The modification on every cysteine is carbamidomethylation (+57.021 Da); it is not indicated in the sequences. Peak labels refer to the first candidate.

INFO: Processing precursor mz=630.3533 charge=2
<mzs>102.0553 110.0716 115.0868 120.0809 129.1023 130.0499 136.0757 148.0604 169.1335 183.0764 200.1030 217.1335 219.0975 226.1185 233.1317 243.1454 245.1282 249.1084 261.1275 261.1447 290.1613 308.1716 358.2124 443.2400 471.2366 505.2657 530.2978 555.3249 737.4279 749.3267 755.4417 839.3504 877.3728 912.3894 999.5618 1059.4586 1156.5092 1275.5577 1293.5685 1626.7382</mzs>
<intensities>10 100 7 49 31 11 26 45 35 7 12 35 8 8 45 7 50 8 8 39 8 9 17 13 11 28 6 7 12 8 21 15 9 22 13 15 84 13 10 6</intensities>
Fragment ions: 148.06 -> y1 +E; 261.14 -> y2 +L; 505.27 -> y4 +PF; 200.10 -> b2 +AQ; 555.32 -> b5 +NKI; 755.44 -> b7 +TV; 999.56 -> b9 +PF; 130.05 -> y1-18; 183.08 -> b2-17; 737.43 -> b7-18; 358.21 -> internal PFL; 102.06 -> immonium E; 120.08 -> immonium F
Candidates:
* AQNKITVPFLE, 0.99
Molecular formula: C58H94N14O17 | Bond coverage: 5 of 10 | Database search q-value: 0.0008 | Species: Homo sapiens | Order not fixed by the main ion series: A1-Q2, N3-I5, T6-V7, P8-F9

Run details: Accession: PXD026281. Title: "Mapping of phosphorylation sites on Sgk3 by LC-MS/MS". Species of origin: Homo sapiens. Recorded for this sample: strain: HEK 293T cells (expression host); material: purified recombinant Sgk3 protein; extract: GluC digest. enzyme=Glu-C. Spectrometer: Q Exactive. The software merged each recognised isotope cluster into one peak at charge 1.